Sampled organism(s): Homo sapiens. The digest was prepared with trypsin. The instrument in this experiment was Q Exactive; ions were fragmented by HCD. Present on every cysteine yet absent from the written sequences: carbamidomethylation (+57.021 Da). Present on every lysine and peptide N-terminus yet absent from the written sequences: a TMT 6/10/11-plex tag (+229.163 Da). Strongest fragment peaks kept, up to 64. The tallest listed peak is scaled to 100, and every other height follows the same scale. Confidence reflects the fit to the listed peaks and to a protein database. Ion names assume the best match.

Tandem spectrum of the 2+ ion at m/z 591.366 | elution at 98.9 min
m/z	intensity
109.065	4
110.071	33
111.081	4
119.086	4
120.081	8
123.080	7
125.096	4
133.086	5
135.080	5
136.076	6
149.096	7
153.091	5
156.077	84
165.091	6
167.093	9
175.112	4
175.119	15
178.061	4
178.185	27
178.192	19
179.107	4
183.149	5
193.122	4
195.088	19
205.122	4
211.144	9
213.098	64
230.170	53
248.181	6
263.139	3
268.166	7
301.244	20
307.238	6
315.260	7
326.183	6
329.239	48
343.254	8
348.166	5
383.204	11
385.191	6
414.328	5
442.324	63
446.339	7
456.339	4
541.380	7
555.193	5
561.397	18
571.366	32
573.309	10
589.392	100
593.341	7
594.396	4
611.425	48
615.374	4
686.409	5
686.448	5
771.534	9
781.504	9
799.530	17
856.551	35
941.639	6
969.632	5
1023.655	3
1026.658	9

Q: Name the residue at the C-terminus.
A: Residue: histidine (H).

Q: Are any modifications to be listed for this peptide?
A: Modifications to report: none.

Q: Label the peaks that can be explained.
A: {"y1": 156.077, "y2": 213.098, "y3": 326.183, "y4": 383.204, "y6": 593.341, "b1": 329.239, "b2": 442.324, "b3": 589.392, "b4": 686.448, "b5": 799.530, "b6": 856.551, "b7": 969.632, "b8": 1026.658, "y2-H2O": 195.088, "a1": 301.244, "a2": 414.328, "a3": 561.397, "a5": 771.534, "a7": 941.639, "internal PL-CO": 183.149, "internal PL": 211.144, "internal PLG": 268.166, "imm(H)": 110.071, "imm(F)": 120.081, "tag ion": 230.170}

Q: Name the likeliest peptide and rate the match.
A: VLFPLGLGH 99%

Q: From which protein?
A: Ubiquinone biosynthesis monooxygenase COQ6, mitochondrial (COQ6, Q9Y2Z9), residues 344 to 352.

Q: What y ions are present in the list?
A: y1, y2, y3, y4 and y6.